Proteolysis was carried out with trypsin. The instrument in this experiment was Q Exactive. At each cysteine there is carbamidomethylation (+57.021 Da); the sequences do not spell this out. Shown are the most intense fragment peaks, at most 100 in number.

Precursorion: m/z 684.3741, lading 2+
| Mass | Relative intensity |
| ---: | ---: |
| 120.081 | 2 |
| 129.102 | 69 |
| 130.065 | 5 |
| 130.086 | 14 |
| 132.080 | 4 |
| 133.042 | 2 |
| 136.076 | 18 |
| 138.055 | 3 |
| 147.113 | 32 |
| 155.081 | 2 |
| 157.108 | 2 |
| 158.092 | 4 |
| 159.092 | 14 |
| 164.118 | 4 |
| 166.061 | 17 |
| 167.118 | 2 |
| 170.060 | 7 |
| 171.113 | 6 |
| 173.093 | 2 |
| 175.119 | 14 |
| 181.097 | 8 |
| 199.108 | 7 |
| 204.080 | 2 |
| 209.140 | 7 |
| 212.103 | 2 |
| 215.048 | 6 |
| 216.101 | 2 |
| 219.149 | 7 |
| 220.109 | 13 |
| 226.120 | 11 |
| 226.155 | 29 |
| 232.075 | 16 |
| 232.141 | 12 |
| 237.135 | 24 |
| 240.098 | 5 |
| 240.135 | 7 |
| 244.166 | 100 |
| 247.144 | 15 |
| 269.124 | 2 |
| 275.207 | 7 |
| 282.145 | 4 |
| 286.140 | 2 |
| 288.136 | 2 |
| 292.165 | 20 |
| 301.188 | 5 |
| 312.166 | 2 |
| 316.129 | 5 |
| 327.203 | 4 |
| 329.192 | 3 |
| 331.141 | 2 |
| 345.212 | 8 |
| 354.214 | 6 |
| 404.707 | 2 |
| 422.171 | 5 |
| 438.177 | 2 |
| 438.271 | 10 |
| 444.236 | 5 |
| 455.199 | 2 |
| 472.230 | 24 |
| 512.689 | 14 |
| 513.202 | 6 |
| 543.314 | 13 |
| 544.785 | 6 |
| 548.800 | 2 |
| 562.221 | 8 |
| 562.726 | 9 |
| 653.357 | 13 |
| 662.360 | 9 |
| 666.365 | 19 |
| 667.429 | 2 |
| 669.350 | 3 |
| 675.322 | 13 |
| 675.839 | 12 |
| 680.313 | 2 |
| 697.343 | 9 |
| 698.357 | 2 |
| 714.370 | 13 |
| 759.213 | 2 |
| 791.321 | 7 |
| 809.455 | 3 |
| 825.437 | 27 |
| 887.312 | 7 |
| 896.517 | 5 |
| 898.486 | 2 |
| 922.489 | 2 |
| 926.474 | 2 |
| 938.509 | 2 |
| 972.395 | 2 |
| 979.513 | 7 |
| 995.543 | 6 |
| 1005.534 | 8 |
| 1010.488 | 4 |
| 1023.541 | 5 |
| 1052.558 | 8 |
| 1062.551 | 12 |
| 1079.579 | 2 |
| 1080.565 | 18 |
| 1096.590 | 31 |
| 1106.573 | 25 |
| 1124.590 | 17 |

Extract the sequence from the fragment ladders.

From precursor m/z 684.3741 and charge 2+, the neutral mass comes to 1366.734 Da.

y ladder (C-terminus first), start = water + proton (19.018):
y1 147.113: +128.095 = K
y2 244.166: +97.053 = P
y3 345.212: +101.046 = T
y5 543.314: +198.102 = a gap that fits P + T (order open)
y? 896.517: +353.203 = residues left unassigned
Last y ion to MH+: 471.22 = residues left unassigned

Here is the b series, read from the N-terminus and starting from a proton (1.007):
b2 316.129: +315.122 = a gap that fits E + W (order open)
b3 472.230: +156.101 = R
b5 697.343: +225.113 = a gap that fits P + Q (order open)
b6 825.437: +128.094 = K
b7 922.489: +97.052 = P
b8 1023.541: +101.052 = T
b9 1124.590: +101.049 = T
From the last b ion to the whole peptide (MH+, less water): 225.14 = a gap that fits K + P (order open)

From these steps alone: <gap 315.122>R<gap 225.113>KPTTPK.

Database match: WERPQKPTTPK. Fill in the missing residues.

- WE: calculated 315.122, observed 315.122
- PQ: calculated 225.111, observed 225.113
Calculated mass 1366.736 Da; observed 1366.734 Da.

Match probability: 0.99
Peak labels:
244.166	y2+
129.102	y1-H2O+
147.113	y1+
1096.590	a9+
226.155	y2-H2O+
825.437	b6+
1106.573	b9-H2O+
472.230	b3+
1124.590	b9+
159.092	imm(W)
130.086	y1-NH3+
653.357	internal PQKPTT
543.314	y5+
697.343	b5+
345.212	y3+
1005.534	b8-H2O+
354.214	internal PQK
995.543	a8+
316.129	b2+
896.517	y8+
1023.541	b8+
444.236	a3+
327.203	y3-H2O+
669.350	a5+
680.313	b5-NH3+
455.199	b3-NH3+
404.707	b6-NH3++
922.489	b7+
288.136	a2+